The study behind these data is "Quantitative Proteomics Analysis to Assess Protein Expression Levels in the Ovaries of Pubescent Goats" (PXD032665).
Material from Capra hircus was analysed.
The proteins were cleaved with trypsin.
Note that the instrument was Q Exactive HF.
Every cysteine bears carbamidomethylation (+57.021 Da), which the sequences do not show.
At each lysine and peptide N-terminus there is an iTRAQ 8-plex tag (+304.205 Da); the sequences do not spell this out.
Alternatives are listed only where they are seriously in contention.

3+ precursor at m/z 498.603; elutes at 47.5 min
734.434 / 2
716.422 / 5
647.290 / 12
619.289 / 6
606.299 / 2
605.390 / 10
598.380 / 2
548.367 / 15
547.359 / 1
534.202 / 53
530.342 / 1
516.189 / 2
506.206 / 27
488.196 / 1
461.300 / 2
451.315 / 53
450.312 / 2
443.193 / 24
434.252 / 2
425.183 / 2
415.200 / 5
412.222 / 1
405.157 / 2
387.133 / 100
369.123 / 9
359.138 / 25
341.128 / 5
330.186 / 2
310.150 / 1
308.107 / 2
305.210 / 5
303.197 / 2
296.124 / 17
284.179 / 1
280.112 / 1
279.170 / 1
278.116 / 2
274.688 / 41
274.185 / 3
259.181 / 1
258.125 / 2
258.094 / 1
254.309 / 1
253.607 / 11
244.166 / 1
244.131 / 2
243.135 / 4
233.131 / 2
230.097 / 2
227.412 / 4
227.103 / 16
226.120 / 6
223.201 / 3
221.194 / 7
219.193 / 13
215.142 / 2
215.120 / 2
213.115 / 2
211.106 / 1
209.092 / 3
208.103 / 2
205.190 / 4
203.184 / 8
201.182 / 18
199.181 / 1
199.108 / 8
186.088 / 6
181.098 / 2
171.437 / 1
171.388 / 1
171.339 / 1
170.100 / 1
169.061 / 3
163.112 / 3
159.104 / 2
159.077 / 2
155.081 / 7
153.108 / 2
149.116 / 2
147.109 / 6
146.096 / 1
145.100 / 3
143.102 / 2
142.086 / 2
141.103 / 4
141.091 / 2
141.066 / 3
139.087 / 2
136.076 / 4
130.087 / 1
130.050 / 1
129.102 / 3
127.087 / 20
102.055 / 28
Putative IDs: {"GEDGPEGPK": "90%"}
Matched intensity: 23% | Measured neutral mass: 1492.787 Da | Residues the ladder does not order: G1-D3, G4-P5
Assigned peaks:
mz,ion
451.315,y1
548.367,y2
274.688,y2^2+
605.390,y3
303.197,y3^2+
734.434,y4
606.299,b3
716.422,y4-18
102.055,Imm-E
305.210,whole tag